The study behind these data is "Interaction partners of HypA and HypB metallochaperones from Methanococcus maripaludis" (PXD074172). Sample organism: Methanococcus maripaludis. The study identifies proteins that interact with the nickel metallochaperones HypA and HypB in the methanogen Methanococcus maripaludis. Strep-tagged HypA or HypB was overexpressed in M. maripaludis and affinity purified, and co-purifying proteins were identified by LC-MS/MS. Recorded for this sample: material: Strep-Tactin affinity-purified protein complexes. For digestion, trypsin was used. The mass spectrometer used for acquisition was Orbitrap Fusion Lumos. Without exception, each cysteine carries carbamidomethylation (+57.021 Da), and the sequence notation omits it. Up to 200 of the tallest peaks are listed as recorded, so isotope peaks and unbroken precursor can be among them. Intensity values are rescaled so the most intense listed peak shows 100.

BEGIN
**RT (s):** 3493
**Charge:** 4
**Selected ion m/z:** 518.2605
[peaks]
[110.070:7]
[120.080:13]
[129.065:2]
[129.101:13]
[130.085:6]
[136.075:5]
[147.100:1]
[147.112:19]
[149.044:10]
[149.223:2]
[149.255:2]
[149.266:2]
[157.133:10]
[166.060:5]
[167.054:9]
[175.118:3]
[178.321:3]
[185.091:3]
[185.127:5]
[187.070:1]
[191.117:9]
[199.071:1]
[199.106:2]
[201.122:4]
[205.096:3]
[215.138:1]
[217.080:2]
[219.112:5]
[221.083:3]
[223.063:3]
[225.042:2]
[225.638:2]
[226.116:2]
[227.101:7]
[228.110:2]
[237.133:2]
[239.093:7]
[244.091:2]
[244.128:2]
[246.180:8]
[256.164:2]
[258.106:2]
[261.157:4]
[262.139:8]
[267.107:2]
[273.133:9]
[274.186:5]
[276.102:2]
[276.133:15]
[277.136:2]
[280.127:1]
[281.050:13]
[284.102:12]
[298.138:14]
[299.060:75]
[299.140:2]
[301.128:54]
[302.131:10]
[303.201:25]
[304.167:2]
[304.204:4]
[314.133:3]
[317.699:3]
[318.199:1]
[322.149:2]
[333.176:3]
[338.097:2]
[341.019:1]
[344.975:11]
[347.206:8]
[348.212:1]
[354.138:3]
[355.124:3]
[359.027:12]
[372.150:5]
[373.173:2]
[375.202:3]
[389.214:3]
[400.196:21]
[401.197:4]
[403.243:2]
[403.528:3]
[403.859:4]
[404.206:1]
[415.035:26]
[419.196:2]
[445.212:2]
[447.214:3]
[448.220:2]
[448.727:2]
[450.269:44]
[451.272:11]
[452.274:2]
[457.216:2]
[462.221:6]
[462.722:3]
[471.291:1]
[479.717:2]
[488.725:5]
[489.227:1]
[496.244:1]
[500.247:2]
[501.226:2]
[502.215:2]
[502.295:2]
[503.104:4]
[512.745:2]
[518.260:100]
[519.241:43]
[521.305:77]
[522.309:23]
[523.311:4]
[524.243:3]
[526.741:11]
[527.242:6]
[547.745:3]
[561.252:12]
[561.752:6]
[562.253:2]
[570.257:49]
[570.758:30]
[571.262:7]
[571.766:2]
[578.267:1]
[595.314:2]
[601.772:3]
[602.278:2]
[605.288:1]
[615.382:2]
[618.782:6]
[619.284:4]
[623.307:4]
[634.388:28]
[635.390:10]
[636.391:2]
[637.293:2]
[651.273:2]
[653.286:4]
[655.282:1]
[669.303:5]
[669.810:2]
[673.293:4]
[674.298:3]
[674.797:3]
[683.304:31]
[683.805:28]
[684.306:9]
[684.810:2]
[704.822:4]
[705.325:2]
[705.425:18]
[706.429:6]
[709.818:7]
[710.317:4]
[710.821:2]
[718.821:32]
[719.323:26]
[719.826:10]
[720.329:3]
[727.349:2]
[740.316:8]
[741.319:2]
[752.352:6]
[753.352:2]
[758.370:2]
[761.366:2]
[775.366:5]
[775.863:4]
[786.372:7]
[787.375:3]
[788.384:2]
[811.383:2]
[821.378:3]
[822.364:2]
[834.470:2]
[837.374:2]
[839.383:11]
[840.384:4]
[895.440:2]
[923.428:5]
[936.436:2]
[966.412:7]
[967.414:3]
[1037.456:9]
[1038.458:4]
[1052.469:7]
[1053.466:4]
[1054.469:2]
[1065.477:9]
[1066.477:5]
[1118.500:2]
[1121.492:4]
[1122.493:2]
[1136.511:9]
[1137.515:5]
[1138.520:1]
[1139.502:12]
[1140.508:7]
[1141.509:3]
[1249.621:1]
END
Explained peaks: precursor 4+ at 518.26 | y(5) at 521.31 | b(2) at 301.13 | b(10) 2+ at 570.26 | y(4) at 450.27 | b(13) 2+ at 718.82 | b(12) 2+ at 683.30 | b(10) 2+ iso1 at 570.76 | b(12) 2+ iso1 at 683.81 | y(6) at 634.39 | b(13) 2+ iso1 at 719.32 | y(3) at 303.20 | y(5) iso1 at 522.31 | b(3) at 400.20 | y(1) at 147.11 | y(7) at 705.43 | int. AFG at 276.13 | int. PEA at 298.14 | y(1)-H2O at 129.10 | Imm-F at 120.08 | b(10)-H2O 2+ at 561.25 | b(10) at 1139.50 | b(9) 2+ at 526.74 | y(4) iso1 at 451.27 | b(13) 2+ iso2 at 719.83 | int. AL-CO at 157.13 | b(2) iso1 at 302.13 | y(6) iso1 at 635.39 | int. AF-CO at 191.12 | a(2) at 273.13 | b(12) 2+ iso2 at 684.31 | y(2) at 246.18 | int. PE at 227.10 | b(13)-H2O 2+ at 709.82 | b(9) at 1052.47 | b(10) iso1 at 1140.51 | b(7) at 786.37 | Imm-H at 110.07 | b(10) 2+ iso2 at 571.26 | y(1)-NH3 at 130.09 | b(8) 2+ at 462.22 | y(7) iso1 at 706.43 | b(10)-H2O 2+ iso1 at 561.75 | b(11) 2+ at 618.78 | b(9) 2+ iso1 at 527.24 | b(8) at 923.43 | int. AL at 185.13 | Imm-Y at 136.08 | int. AF at 219.11 | b(14) 2+ at 775.37 | b(13)-H2O 2+ iso1 at 710.32 | b(10)-H2O at 1121.49 | b(6) at 673.29 | b(3) iso1 at 401.20 | b(9) iso1 at 1053.47 | y(3) iso1 at 304.20 | y(5) iso2 at 523.31 | b(11) 2+ iso1 at 619.28 | b(14) 2+ iso1 at 775.86 | y(5) 2+ at 261.16 | y(6) 2+ at 317.70 | b(6) iso1 at 674.30 | int. AFGV at 375.20 | int. SP at 185.09 | b(13) 2+ iso3 at 720.33 | int. ESP at 314.13 | b(10) iso2 at 1141.51 | b(8) 2+ iso1 at 462.72 | b(7) iso1 at 787.38 | int. FG at 205.10 | int. LAFG at 389.21 | int. HES at 354.14 | b(13)-H2O 2+ iso2 at 710.82 | int. PEA iso1 at 299.14 | int. HV at 237.13 | int. HE at 267.11 | y(4) iso2 at 452.27 | int. PE-CO at 199.11 | int. VGS at 244.13 | b(10)-H2O iso1 at 1122.49 | b(12) 2+ iso3 at 684.81 | a(8) at 895.44 | y(4) 2+ at 225.64 | int. AFG iso1 at 277.14 | b(10) 2+ iso3 at 571.77 | y(8) at 834.47 | b(10)-H2O 2+ iso2 at 562.25 | int. VGS-H2O at 226.12 | int. ALA at 256.16 | int. VGSE at 373.17 | int. SE at 217.08 | y(6) iso2 at 636.39 | b(7) iso2 at 788.38 | b(4) at 457.22 | b(9) iso2 at 1054.47 | int. PEA-H2O at 280.13 | y(6) 2+ iso1 at 318.20 | int. SE-H2O at 199.07 | b(6)-H2O at 655.28
Call: YHVGSELHESPEALAFGVK, near certain
Theoretical neutral mass: 2069.0218 Da
Precursor error: -4.3 ppm
Bond coverage: 16 of 18
Neutral mass: 2069.013 Da
Order not fixed by the main ion series: Y1-H2, S5-E6